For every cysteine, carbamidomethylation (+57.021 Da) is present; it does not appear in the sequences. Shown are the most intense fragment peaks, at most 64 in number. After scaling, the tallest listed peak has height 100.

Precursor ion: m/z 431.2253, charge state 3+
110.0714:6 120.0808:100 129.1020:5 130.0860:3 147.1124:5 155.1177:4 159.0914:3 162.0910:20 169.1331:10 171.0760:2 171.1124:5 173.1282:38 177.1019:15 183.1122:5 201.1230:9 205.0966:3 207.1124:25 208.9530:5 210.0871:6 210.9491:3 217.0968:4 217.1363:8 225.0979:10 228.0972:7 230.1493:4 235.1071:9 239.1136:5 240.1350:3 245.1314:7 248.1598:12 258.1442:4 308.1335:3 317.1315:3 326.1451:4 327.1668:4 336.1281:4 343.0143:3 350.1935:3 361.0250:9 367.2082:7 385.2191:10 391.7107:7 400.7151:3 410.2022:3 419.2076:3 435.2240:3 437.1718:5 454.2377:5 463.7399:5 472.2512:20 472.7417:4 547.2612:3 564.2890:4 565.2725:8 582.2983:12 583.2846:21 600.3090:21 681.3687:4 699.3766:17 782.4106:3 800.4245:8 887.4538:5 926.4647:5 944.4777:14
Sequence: FSLGSTVQSHTK
Estimated confidence: 99%
Not ruled out: nothing close
Chemical formula: C56H90N16O19; Calculated mass: 1290.6568 Da; Backbone bonds with an ion: 10 of 11
Identified fragments:
110.0714 6 imm H
120.0808 100 imm F
129.1020 5 y1-H2O+
130.0860 3 y1-NH3+
147.1124 5 y1+
155.1177 4 unknown
159.0914 3 unknown
162.0910 20 unknown
169.1331 10 unknown
171.0760 2 unknown
171.1124 5 LG internal
173.1282 38 SL-CO internal
177.1019 15 unknown
183.1122 5 SL-H2O internal
201.1230 9 SL internal
205.0966 3 unknown
207.1124 25 a2+
208.9530 5 unknown
210.0871 6 unknown
210.9491 3 unknown
217.0968 4 b2-H2O+
217.1363 8 unknown
225.0979 10 SH internal
228.0972 7 unknown
230.1493 4 y2-H2O+
235.1071 9 b2+
239.1136 5 HT internal
240.1350 3 SLG-H2O internal
245.1314 7 unknown
248.1598 12 y2+
258.1442 4 SLG internal
308.1335 3 SHT-H2O internal
317.1315 3 unknown
326.1451 4 SHT internal
327.1668 4 unknown
336.1281 4 unknown
343.0143 3 unknown
350.1935 3 y6++
361.0250 9 unknown
367.2082 7 y3-H2O+
385.2191 10 y3+
391.7107 7 y7-H2O++
400.7151 3 y7++
410.2022 3 unknown
419.2076 3 unknown
435.2240 3 y8-H2O++
437.1718 5 unknown
454.2377 5 y4-H2O+
463.7399 5 y9-H2O++
472.2512 20 y4+
472.7417 4 y9++
547.2612 3 unknown
564.2890 4 y11-NH3++
565.2725 8 unknown
582.2983 12 y5-H2O+
583.2846 21 y5-NH3+
600.3090 21 y5+
681.3687 4 y6-H2O+
699.3766 17 y6+
782.4106 3 y7-H2O+
800.4245 8 y7+
887.4538 5 y8+
926.4647 5 y9-H2O+
944.4777 14 y9+

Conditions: Organism(s): Homo sapiens. Fragmentation mode: HCD.